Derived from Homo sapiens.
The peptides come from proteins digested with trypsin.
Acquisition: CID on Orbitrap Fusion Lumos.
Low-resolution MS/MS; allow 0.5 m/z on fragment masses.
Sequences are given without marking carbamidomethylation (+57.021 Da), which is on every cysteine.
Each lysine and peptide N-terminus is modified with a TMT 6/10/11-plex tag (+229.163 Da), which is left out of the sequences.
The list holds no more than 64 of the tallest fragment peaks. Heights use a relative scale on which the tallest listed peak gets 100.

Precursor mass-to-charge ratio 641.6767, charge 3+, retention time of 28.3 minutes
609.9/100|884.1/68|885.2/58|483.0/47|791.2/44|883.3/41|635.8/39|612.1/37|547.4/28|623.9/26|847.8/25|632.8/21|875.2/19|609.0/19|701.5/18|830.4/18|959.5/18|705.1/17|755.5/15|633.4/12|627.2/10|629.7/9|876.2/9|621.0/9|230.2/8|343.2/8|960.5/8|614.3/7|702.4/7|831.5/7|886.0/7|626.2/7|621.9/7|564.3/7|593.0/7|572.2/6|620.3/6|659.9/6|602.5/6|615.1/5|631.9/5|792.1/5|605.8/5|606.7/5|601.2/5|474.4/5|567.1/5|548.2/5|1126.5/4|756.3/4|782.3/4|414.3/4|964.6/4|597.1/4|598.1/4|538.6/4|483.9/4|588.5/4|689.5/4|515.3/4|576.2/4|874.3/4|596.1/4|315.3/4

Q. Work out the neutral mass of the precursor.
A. 1922.008 Da, the result of (m/z minus 1.00728) times 3.

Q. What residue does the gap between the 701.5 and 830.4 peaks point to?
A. Subtraction gives 128.9, which matches the residue mass of glutamate (E) (129.0).

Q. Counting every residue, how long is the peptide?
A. Residue count: 15.

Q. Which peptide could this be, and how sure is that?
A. {"LATGEEEGGGSSSKR": "99%"}

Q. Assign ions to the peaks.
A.
ion	m/z
y8	964.6
y8 2+	483.0
y9 2+	547.4
y10 2+	612.1
y12 2+	705.1
y13 2+	755.5
y14 2+	791.2
b1	343.2
b2	414.3
b5	701.5
b6	830.4
b7	959.5
b14 2+	875.2
y4-NH3	689.5
a1	315.3
parent-H2O 3+	635.8
b5 M+1	702.4
b6 M+1	831.5
b7 M+1	960.5

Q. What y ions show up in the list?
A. y8, y9, y10, y12, y13 and y14.

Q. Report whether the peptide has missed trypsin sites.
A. 1 found, after K14.